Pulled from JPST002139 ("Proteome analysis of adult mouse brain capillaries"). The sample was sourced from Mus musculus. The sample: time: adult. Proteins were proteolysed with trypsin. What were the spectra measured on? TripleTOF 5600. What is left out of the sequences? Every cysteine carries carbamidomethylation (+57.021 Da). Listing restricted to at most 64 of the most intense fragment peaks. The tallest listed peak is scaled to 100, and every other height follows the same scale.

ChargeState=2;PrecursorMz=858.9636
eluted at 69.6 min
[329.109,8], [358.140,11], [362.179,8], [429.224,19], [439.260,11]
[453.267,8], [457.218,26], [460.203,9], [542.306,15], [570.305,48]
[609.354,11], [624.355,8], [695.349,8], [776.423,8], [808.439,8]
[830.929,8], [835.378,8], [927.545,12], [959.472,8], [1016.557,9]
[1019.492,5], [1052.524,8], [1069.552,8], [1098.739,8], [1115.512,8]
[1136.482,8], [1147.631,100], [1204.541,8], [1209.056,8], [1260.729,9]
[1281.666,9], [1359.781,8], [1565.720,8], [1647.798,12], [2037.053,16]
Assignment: MPEVIPILEVQFSSK (prob. 60%) / something unlisted (prob. 40%)
Precursor neutral mass: 1715.913 Da
Fragment assignments:
[329.109,8] (unknown), [358.140,11] (b3), [362.179,8] (unknown), [429.224,19] (unknown), [439.260,11] (unknown)
[453.267,8] (unknown), [457.218,26] (b4), [460.203,9] (unknown), [542.306,15] (unknown), [570.305,48] (b5)
[609.354,11] (unknown), [624.355,8] (unknown), [695.349,8] (unknown), [776.423,8] (unknown), [808.439,8] (unknown)
[830.929,8] (unknown), [835.378,8] (unknown), [927.545,12] (unknown), [959.472,8] (unknown), [1016.557,9] (unknown)
[1019.492,5] (unknown), [1052.524,8] (unknown), [1069.552,8] (unknown), [1098.739,8] (unknown), [1115.512,8] (unknown)
[1136.482,8] (unknown), [1147.631,100] (y10), [1204.541,8] (unknown), [1209.056,8] (unknown), [1260.729,9] (y11)
[1281.666,9] (unknown), [1359.781,8] (y12), [1565.720,8] (unknown), [1647.798,12] (unknown), [2037.053,16] (unknown)